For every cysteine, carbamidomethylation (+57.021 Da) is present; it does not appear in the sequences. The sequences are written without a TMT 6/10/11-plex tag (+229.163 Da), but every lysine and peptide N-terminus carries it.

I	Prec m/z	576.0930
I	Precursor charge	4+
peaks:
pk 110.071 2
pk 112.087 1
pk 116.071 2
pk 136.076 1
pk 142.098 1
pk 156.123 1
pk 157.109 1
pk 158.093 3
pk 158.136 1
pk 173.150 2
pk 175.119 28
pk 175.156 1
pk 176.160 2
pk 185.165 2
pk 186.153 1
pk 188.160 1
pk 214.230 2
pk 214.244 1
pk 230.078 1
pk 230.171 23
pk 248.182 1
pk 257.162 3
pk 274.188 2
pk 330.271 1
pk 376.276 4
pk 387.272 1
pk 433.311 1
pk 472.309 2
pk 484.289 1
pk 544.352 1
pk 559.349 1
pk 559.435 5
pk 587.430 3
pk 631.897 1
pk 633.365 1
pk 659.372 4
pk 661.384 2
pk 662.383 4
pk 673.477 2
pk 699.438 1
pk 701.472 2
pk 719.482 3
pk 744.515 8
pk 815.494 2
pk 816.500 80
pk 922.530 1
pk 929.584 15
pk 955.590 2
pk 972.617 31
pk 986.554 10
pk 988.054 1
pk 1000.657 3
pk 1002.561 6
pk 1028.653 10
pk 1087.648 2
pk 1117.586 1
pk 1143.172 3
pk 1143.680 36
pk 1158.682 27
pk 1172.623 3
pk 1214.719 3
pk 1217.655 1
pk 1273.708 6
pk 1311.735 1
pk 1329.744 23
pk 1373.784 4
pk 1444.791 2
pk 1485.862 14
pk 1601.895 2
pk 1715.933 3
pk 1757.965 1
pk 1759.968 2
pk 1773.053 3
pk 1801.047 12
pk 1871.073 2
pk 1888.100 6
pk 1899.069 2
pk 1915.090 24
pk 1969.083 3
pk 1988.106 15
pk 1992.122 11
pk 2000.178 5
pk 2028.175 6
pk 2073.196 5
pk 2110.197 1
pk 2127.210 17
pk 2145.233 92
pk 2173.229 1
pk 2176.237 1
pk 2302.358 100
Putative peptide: KNDLVDADNKNLVR 99%
Formula: C91[13C]12H176N25[15N]3O30
Mass error: +0.4 ppm
Matched intensity: 52%
Bonds covered: 12 of 13
Protein match: Eukaryotic translation initiation factor 2D (EIF2D, P41214)
Position in protein: 421-434
Annotated peaks: 816.500 b3 | 1143.680 b6 | 972.617 y6 | 175.119 y1 | 1158.682 y8 | 1915.090 b11 | 230.171 whole tag | 1329.744 b8 | 929.584 b4 | 1485.862 y11 | 1801.047 b10 | 1028.653 b5 | 1273.708 y9 | 2028.175 b12 | 2000.178 a12 | 559.435 a1 | 158.093 y1-NH3 | 1773.053 a10 | 1000.657 a5 | 1214.719 b7 | 587.430 b1 | 257.162 y2-NH3 | 673.477 a2 | 701.472 b2 | 955.590 y6-NH3 | 472.309 internal-NK | 274.188 y2 | 1087.648 y7 | 230.078 internal-ND | 112.087 imm R-NH3 | 1311.735 b8-H2O | 484.289 y4-NH3 | 387.272 y3 | 157.109 y1-H2O | 699.438 internal-NKNL

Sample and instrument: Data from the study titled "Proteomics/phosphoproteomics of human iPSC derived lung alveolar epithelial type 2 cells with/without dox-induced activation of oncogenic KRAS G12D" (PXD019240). The material is from Homo sapiens. Proteins were cut into peptides with trypsin. MS/MS acquired on Q Exactive HF-X. Processing: isotope clusters collapsed and converted to charge 1; other peaks left as measured.